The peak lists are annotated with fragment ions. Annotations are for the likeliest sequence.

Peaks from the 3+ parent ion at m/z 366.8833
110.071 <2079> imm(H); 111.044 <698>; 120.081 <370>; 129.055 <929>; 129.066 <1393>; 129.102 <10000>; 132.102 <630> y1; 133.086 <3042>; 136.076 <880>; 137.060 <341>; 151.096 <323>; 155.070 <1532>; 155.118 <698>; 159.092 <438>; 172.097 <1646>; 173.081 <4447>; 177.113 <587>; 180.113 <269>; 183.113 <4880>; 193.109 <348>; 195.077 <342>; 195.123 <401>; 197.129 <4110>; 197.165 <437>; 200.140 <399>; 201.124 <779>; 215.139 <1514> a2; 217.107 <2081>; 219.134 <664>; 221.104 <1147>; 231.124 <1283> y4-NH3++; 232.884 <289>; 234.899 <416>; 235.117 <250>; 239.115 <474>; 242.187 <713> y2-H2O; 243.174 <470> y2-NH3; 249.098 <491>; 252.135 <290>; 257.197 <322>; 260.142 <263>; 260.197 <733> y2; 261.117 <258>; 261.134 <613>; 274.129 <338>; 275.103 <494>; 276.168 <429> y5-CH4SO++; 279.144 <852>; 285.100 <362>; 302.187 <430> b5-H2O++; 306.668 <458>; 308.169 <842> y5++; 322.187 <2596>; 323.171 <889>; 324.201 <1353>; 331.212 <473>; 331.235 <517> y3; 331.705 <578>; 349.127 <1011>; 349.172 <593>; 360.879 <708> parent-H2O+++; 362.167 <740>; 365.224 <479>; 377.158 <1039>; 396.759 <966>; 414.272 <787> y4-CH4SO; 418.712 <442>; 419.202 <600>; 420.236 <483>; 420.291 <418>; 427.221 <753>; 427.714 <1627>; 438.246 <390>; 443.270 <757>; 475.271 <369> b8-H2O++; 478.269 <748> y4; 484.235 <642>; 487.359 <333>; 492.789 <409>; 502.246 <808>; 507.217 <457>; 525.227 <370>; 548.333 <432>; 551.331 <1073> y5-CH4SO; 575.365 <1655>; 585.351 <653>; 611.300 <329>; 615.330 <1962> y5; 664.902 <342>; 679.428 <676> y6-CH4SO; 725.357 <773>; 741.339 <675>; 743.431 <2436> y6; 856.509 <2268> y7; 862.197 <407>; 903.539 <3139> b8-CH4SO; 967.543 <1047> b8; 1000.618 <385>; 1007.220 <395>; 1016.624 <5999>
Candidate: EIIKHM(+15.99)AKL (prob. 0.99)
Elemental formula: C49H87N13O13S; Bond coverage: 7 of 8; From protein: AP-3 complex subunit beta-1 (AP3B1, O00203); Neutral mass: 1097.628 Da; Order taken from the database: E1-I2

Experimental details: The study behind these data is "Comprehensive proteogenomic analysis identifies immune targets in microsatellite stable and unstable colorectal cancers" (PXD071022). Sampled organism(s): Homo sapiens. The sample: material: primary tumor tissue (large intestine); clinical group: colorectal adenocarcinoma; extract: HLA class I peptides (W6/32 immunoprecipitation). Take into account that no protease digestion was applied to these peptides. Instrument for these spectra: Orbitrap Ascend.